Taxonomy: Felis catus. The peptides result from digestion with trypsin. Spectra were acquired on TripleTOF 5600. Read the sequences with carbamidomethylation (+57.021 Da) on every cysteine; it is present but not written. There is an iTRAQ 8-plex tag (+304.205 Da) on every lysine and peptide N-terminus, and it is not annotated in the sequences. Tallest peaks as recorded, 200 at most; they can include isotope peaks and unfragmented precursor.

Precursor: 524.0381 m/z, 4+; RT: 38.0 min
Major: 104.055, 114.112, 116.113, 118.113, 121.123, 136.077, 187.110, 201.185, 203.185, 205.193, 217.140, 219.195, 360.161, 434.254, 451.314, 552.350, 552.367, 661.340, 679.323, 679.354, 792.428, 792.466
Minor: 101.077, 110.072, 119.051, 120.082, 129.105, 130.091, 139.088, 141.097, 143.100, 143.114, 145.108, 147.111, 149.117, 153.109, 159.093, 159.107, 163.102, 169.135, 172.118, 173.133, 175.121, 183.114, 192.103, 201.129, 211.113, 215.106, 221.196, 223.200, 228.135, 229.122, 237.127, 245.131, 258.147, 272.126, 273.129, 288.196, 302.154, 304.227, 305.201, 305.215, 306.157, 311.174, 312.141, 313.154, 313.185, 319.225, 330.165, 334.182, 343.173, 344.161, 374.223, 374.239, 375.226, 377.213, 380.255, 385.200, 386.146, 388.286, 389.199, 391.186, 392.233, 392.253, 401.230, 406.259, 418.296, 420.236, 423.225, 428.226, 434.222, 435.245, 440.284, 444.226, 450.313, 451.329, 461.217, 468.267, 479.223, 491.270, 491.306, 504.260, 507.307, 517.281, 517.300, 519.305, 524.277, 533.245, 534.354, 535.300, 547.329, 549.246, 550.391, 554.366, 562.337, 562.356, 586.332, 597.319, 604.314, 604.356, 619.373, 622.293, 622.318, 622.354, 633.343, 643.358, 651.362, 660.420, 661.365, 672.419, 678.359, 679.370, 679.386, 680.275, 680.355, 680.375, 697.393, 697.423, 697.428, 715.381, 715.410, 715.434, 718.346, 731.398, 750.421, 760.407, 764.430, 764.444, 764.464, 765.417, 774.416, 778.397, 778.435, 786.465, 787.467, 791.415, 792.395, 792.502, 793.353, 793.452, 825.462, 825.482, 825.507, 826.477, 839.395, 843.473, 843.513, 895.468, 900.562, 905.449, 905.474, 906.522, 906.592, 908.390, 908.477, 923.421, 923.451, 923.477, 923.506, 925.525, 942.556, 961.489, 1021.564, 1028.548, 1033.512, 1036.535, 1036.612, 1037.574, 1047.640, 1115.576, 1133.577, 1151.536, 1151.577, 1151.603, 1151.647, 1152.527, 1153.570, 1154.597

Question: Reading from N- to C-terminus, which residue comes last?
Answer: Lysine [K].

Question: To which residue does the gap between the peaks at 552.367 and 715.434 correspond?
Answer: Difference 163.067, in line with tyrosine (Y) (residue mass 163.063).

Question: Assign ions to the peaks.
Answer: immonium M 104.055, tag reporter 114.112, tag reporter 116.113, tag reporter 118.113, immonium Y 136.077, VGA internal 228.135, LM internal 245.131, GLM internal 302.154, a(1) 406.259, b(1) 434.254, y(1) 451.314, a(2) 507.307, b(2)-H2O 517.300, y(2)-H2O 534.354, b(2) 535.300, y(2) 552.367, b(3)-H2O 604.314, y(9)++ 651.362, b(4)-H2O 661.340, b(4) 679.354, y(3)-H2O 697.428, y(3) 715.434, a(5) 764.444, b(5)-H2O 774.416, y(4) 786.465, y(4) isotope 787.467, b(5) 792.428, y(5)-H2O 825.462, y(5) 843.473, b(6)-H2O 905.474, b(6) 923.477, y(6)-NH3 925.525, y(6) 942.556, b(8)-H2O 1133.577, b(8) 1151.603

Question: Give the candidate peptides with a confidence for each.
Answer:
* ETSGLMLDVGAYTK (almost certain, 99%)

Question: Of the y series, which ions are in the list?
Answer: y1, y2, y3, y4, y5, y6 and y9.

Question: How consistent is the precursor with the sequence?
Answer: With a calculated m/z of 524.0407, the error comes to -4.9 ppm.

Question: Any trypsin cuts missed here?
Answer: Zero missed sites.